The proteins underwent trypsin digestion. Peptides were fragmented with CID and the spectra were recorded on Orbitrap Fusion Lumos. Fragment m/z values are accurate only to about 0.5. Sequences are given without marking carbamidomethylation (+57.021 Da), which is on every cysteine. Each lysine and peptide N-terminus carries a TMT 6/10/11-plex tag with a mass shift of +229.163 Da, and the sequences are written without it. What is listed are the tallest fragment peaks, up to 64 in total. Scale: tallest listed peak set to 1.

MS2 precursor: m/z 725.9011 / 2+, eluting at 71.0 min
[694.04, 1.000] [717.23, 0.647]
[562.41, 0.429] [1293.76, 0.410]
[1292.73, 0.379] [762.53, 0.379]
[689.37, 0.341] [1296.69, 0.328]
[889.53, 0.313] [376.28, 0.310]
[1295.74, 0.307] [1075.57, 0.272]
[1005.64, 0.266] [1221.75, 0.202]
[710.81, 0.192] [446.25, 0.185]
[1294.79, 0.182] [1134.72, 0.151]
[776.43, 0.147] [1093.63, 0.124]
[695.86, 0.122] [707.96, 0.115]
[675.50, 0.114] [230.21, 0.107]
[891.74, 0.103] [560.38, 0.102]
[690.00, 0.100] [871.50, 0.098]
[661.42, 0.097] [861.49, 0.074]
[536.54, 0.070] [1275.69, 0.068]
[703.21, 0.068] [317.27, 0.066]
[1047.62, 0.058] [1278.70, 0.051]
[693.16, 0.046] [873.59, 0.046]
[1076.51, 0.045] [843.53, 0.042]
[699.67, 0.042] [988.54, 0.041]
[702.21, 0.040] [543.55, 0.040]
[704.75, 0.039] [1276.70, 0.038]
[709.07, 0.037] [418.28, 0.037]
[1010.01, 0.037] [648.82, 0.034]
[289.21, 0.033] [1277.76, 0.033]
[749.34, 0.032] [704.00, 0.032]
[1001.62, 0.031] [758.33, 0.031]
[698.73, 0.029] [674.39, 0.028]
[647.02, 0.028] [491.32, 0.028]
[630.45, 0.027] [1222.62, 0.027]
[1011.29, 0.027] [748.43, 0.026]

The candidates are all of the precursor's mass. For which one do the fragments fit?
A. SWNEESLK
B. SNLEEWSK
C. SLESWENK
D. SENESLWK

D (SENESLWK).

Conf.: 99%
Marked peaks:
717.23  precursor-18^2
562.41  y2
762.53  y4
689.37  b4
889.53  b6
376.28  y1
1075.57  b7
1005.64  y6
446.25  b2
1134.72  y7
776.43  b5
675.50  y3
891.74  y5
560.38  b3
871.50  b6-18
661.42  a4
861.49  a6
317.27  b1
1047.62  a7
873.59  y5-18
1076.51  b7 M+1
988.54  y6-17
418.28  a2
289.21  a1
758.33  b5-18
748.43  a5